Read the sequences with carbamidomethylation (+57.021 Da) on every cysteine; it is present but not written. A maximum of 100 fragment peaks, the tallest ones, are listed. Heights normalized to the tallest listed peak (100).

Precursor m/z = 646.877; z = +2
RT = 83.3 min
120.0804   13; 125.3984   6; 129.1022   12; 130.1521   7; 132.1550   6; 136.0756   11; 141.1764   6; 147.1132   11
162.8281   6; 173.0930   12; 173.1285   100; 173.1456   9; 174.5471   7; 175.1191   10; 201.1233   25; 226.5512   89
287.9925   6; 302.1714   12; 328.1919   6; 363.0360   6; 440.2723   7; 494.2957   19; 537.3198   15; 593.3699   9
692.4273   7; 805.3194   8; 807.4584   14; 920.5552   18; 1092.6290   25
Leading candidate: TVTALDVVYALK
Conf.: firm, 99%
Mods: none
Chemical formula: C60H101N13O18
Calculated mass: 1291.7388 Da
Intensity explained: 57%
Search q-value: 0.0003
Order taken from the database: T1-V2, Y9-L11
Assigned peaks: 129.1022 (y1-18); 136.0756 (imm. Y); 147.1132 (y1); 173.0930 (internal TA); 173.1285 (a2); 201.1233 (b2); 302.1714 (b3); 494.2957 (y4); 593.3699 (y5); 692.4273 (y6); 807.4584 (y7); 920.5552 (y8); 1092.6290 (y10)

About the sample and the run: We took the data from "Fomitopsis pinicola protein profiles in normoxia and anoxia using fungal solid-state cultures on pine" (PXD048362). Material from Fomitopsis pinicola was analysed. Protein digestion was performed with trypsin. The spectra were recorded on Orbitrap Exploris 480.